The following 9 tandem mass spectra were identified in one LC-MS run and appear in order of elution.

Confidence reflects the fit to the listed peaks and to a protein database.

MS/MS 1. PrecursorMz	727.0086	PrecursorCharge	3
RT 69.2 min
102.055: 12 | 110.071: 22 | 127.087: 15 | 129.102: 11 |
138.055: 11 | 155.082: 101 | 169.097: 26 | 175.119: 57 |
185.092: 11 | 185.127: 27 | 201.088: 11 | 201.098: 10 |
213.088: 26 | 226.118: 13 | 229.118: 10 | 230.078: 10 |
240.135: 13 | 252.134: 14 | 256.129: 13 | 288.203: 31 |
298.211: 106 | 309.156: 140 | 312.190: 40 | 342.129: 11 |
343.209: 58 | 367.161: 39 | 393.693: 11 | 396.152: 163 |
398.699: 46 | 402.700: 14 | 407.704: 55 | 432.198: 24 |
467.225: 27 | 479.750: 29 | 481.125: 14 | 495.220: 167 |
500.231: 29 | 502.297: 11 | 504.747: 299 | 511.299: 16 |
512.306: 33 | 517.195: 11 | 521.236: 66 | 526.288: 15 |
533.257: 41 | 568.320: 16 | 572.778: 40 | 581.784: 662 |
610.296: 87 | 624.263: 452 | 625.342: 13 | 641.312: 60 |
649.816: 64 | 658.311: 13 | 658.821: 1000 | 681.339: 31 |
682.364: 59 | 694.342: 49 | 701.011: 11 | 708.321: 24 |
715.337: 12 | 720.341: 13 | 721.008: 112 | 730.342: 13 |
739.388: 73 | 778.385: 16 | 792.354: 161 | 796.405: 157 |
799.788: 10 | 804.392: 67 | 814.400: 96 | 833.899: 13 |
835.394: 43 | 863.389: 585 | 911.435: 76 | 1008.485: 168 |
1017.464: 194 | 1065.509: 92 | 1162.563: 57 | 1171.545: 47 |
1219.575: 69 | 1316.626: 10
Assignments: {"y1 +R": 175.12, "y3 +PA": 343.21, "y5 +PA": 511.30, "y6 +G": 568.32, "y7 +G": 625.34, "y8 +G": 682.36, "y9 +G": 739.39, "y10 +G": 796.41, "y14-NH3++": 572.78, "y16-NH3++": 649.82, "y20-NH3++": 833.90, "precursor-H2O+++": 721.01, "immonium E": 102.06, "immonium H": 110.07}
Assignment: [Carbamyl]-SEHVEPAAPGPGPNGGGGGPAPAR
Estimated probability: 0.90
Monoisotopic mass: 2178.0202 Da
Share of listed intensity explained: 11%
Organism: Homo sapiens
Order taken from the database: S1-N14, P20-A21, P22-A23

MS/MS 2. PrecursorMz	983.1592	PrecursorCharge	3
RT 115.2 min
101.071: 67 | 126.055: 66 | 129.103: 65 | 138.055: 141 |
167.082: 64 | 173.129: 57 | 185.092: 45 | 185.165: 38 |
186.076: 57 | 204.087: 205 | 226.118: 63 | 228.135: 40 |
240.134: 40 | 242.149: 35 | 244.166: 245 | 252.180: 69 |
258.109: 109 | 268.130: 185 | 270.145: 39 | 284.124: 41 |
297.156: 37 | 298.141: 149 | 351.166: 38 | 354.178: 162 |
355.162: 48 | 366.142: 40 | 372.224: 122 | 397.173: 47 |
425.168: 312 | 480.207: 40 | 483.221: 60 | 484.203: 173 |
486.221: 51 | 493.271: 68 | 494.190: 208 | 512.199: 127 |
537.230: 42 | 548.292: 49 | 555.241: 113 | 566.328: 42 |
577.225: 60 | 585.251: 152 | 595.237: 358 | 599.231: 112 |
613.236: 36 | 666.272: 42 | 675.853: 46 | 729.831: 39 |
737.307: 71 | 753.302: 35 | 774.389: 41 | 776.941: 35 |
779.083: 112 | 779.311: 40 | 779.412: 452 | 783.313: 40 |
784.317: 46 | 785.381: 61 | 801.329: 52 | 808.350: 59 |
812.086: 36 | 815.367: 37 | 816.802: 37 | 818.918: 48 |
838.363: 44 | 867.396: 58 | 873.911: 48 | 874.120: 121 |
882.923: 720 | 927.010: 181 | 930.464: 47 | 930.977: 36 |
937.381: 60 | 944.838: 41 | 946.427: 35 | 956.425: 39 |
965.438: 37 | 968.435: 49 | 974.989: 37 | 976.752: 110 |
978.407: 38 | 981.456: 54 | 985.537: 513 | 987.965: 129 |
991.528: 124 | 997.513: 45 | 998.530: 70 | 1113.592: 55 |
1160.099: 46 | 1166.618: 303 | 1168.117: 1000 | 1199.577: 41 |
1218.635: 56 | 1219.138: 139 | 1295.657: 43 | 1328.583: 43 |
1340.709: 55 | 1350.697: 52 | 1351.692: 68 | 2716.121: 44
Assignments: {"y2 +PK": 244.17, "y3 +Q": 372.22, "y9": 985.54, "y9++": 493.27, "y10 +Q": 1113.59, "y13 +GGI": 1340.71, "y18++": 927.01, "y19++ +E": 991.53, "y22++ +PQQ": 1168.12, "y23++ +T": 1218.64, "y25+++ +PS": 874.12, "b4": 425.17, "b5 +S": 512.20, "b8 +TPQ": 838.36, "y1-H2O": 129.10, "y10-H2O++": 548.29, "b5-H2O": 494.19, "b6-H2O": 595.24, "a2": 185.09, "a4": 397.17, "a5": 484.20, "internal LGG": 228.14, "internal PQQ": 354.18, "internal PQQE": 483.22, "internal PLGGIQ": 566.33, "immonium Q": 101.07, "y23++ isotope": 1219.14}
Assignment: [Gln->pyro-Glu]-QTDPSTPQQESSKPLGGIQPSSQTIQPK
Estimated probability: 0.90
Monoisotopic mass: 2946.4571 Da
Share of listed intensity explained: 44%
Organism: Homo sapiens
Order taken from the database: Q1-D3, P7-Q8, S11-L15, G16-I18, P20-I25, P27-K28

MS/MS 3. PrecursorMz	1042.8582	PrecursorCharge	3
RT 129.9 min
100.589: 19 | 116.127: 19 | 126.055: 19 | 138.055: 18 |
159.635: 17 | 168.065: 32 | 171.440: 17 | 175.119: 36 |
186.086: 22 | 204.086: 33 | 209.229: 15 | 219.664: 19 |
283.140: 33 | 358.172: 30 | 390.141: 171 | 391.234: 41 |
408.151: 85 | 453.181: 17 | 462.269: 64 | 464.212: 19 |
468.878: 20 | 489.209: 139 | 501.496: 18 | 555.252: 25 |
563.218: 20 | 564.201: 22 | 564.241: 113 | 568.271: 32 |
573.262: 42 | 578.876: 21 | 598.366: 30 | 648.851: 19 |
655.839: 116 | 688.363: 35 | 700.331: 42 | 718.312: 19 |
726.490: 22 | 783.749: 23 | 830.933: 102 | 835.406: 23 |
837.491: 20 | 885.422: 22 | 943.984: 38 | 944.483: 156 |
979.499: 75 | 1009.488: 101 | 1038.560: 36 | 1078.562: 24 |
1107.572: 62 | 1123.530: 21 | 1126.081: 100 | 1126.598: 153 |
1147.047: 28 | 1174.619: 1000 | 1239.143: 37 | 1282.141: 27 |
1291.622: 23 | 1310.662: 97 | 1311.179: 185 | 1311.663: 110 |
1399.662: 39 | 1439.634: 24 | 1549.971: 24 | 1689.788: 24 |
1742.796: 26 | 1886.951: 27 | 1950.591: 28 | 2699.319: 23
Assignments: {"y1 +R": 175.12, "y5": 598.37, "y10": 1126.60, "y12 +PS": 1310.66, "y12++": 655.84, "y16++": 830.93, "y18 +PE": 1886.95, "y18++": 943.98, "y19++ +A": 979.50, "y22++ +PPV": 1126.08, "y23++ +P": 1174.62, "y25++ +SQ": 1282.14, "b4": 408.15, "b6 +VG": 564.24, "b4-H2O": 390.14, "b5-H2O": 489.21, "internal PPPV": 391.23, "internal PPPVA": 462.27, "y12 isotope": 1311.66}
Assignment: [Carbamyl]-YGGSVGSQPPPVAPEPGPVPSSPSQEPPTKR
Estimated probability: 0.90
Monoisotopic mass: 3125.5418 Da
Share of listed intensity explained: 61%
Organism: Homo sapiens
Order taken from the database: Y1-S4, V5-G6, S7-Q8, P10-V12, P14-E15, P16-V19, P20-S21, S22-E26, P27-K30

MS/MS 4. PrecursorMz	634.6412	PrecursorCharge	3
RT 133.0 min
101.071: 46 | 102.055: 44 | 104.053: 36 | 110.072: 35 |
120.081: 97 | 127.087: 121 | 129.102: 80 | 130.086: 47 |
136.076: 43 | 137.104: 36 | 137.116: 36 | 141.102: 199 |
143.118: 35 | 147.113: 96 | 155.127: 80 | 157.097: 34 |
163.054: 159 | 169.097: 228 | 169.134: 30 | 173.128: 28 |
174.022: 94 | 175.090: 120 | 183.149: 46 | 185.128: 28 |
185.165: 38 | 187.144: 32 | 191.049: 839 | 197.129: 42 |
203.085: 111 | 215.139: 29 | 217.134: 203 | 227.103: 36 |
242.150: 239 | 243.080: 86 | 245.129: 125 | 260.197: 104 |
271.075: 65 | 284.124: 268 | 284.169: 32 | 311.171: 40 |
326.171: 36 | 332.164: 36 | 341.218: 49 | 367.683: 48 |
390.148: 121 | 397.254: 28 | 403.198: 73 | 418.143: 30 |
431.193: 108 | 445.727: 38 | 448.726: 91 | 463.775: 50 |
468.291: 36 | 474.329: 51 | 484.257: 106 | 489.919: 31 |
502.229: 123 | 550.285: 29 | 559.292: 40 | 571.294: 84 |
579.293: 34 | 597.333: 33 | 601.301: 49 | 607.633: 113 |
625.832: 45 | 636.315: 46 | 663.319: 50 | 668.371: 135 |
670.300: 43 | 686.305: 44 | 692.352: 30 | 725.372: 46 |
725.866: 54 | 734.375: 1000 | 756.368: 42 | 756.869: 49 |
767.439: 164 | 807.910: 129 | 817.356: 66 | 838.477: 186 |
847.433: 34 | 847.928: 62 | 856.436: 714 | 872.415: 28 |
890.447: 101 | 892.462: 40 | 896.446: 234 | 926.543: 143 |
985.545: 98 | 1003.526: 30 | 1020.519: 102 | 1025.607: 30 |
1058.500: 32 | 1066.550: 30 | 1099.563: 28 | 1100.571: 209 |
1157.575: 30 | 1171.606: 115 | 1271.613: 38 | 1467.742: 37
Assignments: {"y1 +K": 147.11, "y2 +L": 260.20, "y3++ +L": 187.14, "y4 +T": 474.33, "y8": 892.46, "y10 +GA": 1020.52, "y11 +H": 1157.58, "y11++": 579.29, "y12 +N": 1271.61, "y12++": 636.32, "y14 +PV": 1467.74, "y14++": 734.38, "y14+++": 489.92, "y15++ +F": 807.91, "y16++ +P": 856.44, "y16+++": 571.29, "b1 +[Carbamyl]-M[Oxidation]": 191.05, "y1-H2O": 129.10, "y1-NH3": 130.09, "y14-H2O++": 725.37, "y14-NH3++": 725.87, "y16-H2O++": 847.43, "y16-NH3++": 847.93, "a1": 163.05, "internal PVN": 311.17, "internal PFPVNH": 692.35, "immonium E": 102.06, "immonium M": 104.05, "immonium H": 110.07, "immonium F": 120.08}
Assignment: [Carbamyl]-M[Oxidation]PFPVNHGASSEDTLLK
Estimated probability: 0.99
Monoisotopic mass: 1900.8989 Da
Share of listed intensity explained: 43%
Organism: Homo sapiens
Order taken from the database: P4-V5, G8-A9, S10-D13

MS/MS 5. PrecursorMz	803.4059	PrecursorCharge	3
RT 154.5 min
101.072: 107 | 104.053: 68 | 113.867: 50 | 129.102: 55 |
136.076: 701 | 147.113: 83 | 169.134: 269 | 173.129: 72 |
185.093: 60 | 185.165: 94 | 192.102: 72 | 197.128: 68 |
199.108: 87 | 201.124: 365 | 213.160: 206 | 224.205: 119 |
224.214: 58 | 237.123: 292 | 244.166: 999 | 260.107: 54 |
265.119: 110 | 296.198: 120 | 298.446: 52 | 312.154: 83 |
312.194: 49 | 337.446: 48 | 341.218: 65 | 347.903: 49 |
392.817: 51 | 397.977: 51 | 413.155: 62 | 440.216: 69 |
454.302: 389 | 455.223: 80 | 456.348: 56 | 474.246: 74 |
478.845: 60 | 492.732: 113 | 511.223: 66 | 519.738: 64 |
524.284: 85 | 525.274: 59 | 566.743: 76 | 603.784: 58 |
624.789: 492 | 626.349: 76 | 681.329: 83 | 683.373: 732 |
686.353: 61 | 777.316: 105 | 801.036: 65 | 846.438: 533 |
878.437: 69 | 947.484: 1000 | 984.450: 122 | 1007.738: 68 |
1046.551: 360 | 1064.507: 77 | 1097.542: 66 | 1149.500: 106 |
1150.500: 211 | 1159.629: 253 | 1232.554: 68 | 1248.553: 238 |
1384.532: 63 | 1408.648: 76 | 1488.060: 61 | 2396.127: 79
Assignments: {"y1 +K": 147.11, "y2 +P": 244.17, "y4 +PI": 454.30, "y6 +GD": 626.35, "y7 +G": 683.37, "y8 +Y": 846.44, "y9 +T": 947.48, "y9++": 474.25, "y10 +V": 1046.55, "y11 +L": 1159.63, "b2 +YT": 265.12, "b10": 1149.50, "y1-H2O": 129.10, "a2": 237.12, "internal VT-CO": 173.13, "internal VL-CO": 185.17, "internal TP": 199.11, "internal VT": 201.12, "internal VL": 213.16, "internal MQ": 260.11, "internal QVL": 341.22, "internal PTQQ": 455.22, "immonium Q": 101.07, "immonium M": 104.05, "immonium Y": 136.08, "b10 isotope": 1150.50}
Assignment: YTPTQQGNMQVLVTYGGDPIPK via the M+1 peak
Estimated probability: 0.90
Monoisotopic mass: 2406.1889 Da
Share of listed intensity explained: 66%
Organism: Homo sapiens
Order taken from the database: Y1-T2, P3-Q10, G17-D18, P19-I20

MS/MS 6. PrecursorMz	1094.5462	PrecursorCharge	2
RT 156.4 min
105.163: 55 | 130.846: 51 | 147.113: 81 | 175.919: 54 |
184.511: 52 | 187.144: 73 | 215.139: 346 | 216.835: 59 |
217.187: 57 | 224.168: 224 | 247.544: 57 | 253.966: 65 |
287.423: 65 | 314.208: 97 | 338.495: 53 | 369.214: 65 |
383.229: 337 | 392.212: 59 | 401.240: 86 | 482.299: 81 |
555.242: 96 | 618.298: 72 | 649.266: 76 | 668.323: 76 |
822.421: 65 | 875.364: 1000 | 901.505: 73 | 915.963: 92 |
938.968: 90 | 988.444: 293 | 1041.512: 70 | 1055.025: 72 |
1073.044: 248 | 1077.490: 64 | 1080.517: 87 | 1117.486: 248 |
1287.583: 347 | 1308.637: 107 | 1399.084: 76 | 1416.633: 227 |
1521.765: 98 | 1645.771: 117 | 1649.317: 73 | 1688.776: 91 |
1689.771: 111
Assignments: {"y1 +K": 147.11, "y5": 649.27, "y7 +PE": 875.36, "y8 +L": 988.44, "y9 +E": 1117.49, "y11 +GL": 1287.58, "y12 +E": 1416.63, "y14 +TK[Carbamyl]": 1688.78, "b3 +SLL": 314.21, "b4 +S": 401.24, "b8": 901.51, "b4-H2O": 383.23, "b5-H2O": 482.30, "y14 isotope": 1689.77}
Assignment: SLLSVTK[Carbamyl]EGLELPEDEEEK
Estimated probability: 0.99
Monoisotopic mass: 2187.0794 Da
Share of listed intensity explained: 53%
Organism: Homo sapiens
Order taken from the database: S1-L3, T6-K7, G9-L10, P13-E14, D15-E18

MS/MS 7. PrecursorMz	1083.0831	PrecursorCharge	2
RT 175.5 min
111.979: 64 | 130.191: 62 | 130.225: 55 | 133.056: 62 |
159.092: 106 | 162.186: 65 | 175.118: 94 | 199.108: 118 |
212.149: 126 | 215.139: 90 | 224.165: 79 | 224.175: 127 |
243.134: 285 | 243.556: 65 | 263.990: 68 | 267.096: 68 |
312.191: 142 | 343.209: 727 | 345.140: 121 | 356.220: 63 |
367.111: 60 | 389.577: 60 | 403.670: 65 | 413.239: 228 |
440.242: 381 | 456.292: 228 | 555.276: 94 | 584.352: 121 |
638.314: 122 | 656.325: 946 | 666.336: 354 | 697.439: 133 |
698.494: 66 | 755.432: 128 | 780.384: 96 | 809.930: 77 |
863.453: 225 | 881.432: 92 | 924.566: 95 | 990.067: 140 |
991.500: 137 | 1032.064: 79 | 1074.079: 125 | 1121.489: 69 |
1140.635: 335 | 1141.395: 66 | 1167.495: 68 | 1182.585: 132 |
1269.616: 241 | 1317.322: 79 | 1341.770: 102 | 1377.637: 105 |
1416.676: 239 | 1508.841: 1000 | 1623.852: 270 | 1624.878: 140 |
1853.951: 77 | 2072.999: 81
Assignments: {"y1 +R": 175.12, "y3 +PA": 343.21, "y4 +L": 456.29, "y5 +Q": 584.35, "y6 +L": 697.44, "y8 +NL": 924.57, "y10 +TD": 1140.64, "y14": 1508.84, "y19++": 1032.06, "b2 +TP": 199.11, "b3 +L": 312.19, "b4 +T": 413.24, "b6 +QD": 656.33, "b6-H2O": 638.31, "precursor-NH3++": 1074.08, "internal LT": 215.14, "internal TQD": 345.14, "internal PLTQD": 555.28}
Assignment: TPLTQDPASITDNLLQLPAR via the M+1 peak
Estimated probability: 0.90
Monoisotopic mass: 2163.1535 Da
Share of listed intensity explained: 50%
Organism: Homo sapiens
Order taken from the database: Q5-D6, P7-I10, T11-D12, N13-L14, P18-A19

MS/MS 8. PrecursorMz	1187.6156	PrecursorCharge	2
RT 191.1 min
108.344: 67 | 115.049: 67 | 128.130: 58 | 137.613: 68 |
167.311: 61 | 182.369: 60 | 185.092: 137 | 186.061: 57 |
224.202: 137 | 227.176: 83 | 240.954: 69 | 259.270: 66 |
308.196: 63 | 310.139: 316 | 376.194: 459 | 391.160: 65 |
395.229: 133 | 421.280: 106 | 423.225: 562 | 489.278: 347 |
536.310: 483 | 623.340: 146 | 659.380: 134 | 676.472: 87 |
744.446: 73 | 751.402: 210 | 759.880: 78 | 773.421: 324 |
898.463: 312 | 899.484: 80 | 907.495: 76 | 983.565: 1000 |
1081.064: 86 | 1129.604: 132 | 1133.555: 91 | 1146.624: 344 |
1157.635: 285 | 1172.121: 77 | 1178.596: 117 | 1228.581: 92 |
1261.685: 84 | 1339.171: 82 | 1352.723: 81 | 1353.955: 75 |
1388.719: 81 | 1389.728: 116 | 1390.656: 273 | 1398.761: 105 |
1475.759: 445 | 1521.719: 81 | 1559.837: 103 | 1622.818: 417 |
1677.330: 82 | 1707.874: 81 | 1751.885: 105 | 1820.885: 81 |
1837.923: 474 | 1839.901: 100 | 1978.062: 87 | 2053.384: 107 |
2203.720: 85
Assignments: {"y4": 376.19, "y5 +L": 489.28, "y7 +GI": 659.38, "y8 +N": 773.42, "y10 +PL": 983.57, "y11 +Y": 1146.62, "y14 +GGQ": 1388.72, "y15 +S": 1475.76, "y16 +F": 1622.82, "y18 +SQ": 1837.92, "y21++ +PLL": 1081.06, "y22++ +P": 1129.60, "b3 +DPP": 310.14, "b4 +L": 423.23, "b5 +L": 536.31, "b6 +S": 623.34, "b7 +Q": 751.40, "b8 +F": 898.46, "b13": 1390.66, "y18-NH3": 1820.89, "a2": 185.09, "a4": 395.23, "precursor-NH3++": 1178.60, "internal GG": 115.05, "internal LL": 227.18, "internal PPL": 308.20, "internal PPLL": 421.28, "y14 isotope": 1389.73}
Assignment: DPPLLSQFSGGQYPLNGILGGSR via the M+1 peak
Estimated probability: 0.90
Monoisotopic mass: 2372.2125 Da
Share of listed intensity explained: 72%
Organism: Homo sapiens
Order taken from the database: G10-Q12, P14-L15, G17-I18, G20-R23

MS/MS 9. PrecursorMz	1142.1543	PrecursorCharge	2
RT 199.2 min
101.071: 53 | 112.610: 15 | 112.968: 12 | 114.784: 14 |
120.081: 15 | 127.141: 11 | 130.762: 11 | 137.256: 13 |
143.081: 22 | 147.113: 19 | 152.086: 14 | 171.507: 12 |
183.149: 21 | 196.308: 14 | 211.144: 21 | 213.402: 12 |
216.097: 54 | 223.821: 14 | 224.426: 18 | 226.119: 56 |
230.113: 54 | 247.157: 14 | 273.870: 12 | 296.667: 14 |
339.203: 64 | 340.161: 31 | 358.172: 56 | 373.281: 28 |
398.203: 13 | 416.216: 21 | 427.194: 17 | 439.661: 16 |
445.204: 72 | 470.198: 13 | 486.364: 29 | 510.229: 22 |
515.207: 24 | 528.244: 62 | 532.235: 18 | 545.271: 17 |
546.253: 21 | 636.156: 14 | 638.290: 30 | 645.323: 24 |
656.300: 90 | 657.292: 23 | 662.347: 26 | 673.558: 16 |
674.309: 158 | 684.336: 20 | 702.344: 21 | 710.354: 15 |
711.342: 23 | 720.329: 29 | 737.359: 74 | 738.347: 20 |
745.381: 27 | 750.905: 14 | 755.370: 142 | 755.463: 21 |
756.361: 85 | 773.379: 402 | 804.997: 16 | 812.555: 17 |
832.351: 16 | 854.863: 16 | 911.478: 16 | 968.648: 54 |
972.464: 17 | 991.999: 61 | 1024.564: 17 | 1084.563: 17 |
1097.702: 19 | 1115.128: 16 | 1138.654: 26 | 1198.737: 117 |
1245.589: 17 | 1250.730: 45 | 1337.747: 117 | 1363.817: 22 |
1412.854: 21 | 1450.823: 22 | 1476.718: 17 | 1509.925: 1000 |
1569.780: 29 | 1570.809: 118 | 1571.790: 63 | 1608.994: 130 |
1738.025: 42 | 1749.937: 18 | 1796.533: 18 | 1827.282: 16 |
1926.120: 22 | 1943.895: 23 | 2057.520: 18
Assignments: {"y1 +K": 147.11, "y3 +LL": 373.28, "y4 +L": 486.36, "y8": 812.56, "y10 +GV": 968.65, "y11 +E": 1097.70, "y12 +T": 1198.74, "y15 +PTI": 1509.93, "y15++": 755.46, "y16 +V": 1608.99, "y16++": 805.00, "b2 +AA": 143.08, "b3 +S": 230.11, "b4 +Q": 358.17, "b5 +S": 445.20, "b6 +T": 546.25, "b7 +Q": 674.31, "b8 +V": 773.38, "b11 +PTI": 1084.56, "b4-H2O": 340.16, "b5-H2O": 427.19, "b6-H2O": 528.24, "b7-H2O": 656.30, "b8-H2O": 755.37, "a8": 745.38, "internal SQ": 216.10, "internal STQV": 416.22, "immonium Q": 101.07}
Assignment: AASQSTQVPTITEGVAAALLLLK via the M+1 peak
Estimated probability: 0.90
Monoisotopic mass: 2281.2893 Da
Share of listed intensity explained: 61%
Organism: Homo sapiens
Order taken from the database: P9-I11, G14-V15, A16-L19

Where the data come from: Sample source (organism): Homo sapiens. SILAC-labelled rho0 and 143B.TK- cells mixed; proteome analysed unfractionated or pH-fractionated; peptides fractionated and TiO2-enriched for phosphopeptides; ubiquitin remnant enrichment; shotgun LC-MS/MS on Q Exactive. Sample details: material: cells; strain: 143B.TK- and its rho0 derivative (mixed); method: SILAC labelling, Q Exactive; silac mix: rho0 cells versus parental 143B.TK- cells. For digestion, trypsin was used. The data were collected using HCD fragmentation.